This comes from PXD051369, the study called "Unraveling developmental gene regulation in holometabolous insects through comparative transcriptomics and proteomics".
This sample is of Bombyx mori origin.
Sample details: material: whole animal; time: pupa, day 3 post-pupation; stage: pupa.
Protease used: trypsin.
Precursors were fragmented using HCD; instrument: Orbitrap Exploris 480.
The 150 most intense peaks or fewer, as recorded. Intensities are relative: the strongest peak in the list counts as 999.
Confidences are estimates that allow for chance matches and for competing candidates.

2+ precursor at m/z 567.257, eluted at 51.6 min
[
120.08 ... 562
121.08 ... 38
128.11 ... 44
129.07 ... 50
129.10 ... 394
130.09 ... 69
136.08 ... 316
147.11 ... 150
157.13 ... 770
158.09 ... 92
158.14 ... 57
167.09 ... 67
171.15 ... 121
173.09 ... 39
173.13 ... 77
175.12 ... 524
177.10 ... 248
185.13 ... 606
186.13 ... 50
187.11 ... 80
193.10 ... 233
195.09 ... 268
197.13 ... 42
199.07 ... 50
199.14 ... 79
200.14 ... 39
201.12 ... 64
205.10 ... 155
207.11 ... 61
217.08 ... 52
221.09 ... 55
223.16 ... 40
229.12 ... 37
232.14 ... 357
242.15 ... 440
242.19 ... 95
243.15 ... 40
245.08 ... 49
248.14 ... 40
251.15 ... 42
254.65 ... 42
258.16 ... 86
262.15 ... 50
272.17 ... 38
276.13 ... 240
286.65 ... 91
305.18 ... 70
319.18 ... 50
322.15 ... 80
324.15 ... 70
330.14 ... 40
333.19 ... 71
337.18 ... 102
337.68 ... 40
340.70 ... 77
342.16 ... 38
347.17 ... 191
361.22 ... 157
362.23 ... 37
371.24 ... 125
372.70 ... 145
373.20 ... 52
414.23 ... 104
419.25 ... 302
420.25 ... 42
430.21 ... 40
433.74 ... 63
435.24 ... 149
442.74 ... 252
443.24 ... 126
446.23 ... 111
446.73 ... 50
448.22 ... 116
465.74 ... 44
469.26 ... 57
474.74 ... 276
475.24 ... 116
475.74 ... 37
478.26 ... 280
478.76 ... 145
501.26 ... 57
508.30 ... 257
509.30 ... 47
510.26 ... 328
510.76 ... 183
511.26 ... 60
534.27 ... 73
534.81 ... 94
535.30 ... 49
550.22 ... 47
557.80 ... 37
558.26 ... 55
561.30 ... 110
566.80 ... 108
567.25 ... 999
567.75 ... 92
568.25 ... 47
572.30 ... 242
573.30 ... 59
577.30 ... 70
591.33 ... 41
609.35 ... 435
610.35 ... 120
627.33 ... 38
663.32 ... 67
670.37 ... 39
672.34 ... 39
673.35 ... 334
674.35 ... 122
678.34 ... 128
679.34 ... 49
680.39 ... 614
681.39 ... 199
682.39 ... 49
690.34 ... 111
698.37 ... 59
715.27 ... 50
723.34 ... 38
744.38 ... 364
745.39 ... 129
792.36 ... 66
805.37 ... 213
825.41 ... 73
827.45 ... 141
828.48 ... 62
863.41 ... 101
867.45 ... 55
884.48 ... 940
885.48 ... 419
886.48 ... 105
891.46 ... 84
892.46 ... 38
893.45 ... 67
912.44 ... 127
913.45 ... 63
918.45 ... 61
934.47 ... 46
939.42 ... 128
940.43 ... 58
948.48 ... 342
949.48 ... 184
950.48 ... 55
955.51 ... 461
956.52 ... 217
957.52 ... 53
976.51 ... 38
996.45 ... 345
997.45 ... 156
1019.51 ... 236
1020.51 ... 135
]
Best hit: HGFEEN(+0.98)LMR, 98%
Formula: C48H72N14O16S
Monoisotopic mass: 1132.4971 Da
Intensity explained: 13%
Cleavages seen: 7 of 8
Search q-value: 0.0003
Source protein: Lysozyme (P48816)
Position in protein: 33-41
Protein's organism: Bombyx mori
Fragment assignments: 120.08 immonium F, 121.08 immonium F isotope, 158.09 y1-NH3, 167.09 a2, 175.12 y1, 195.09 b2, 324.15 b3-H2O, 342.16 b3, 419.25 y3, 420.25 y3 isotope, 534.27 y4, 663.32 y5, 715.27 b6, 792.36 y6, 939.42 y7, 940.43 y7 isotope, 996.45 y8, 997.45 y8 isotope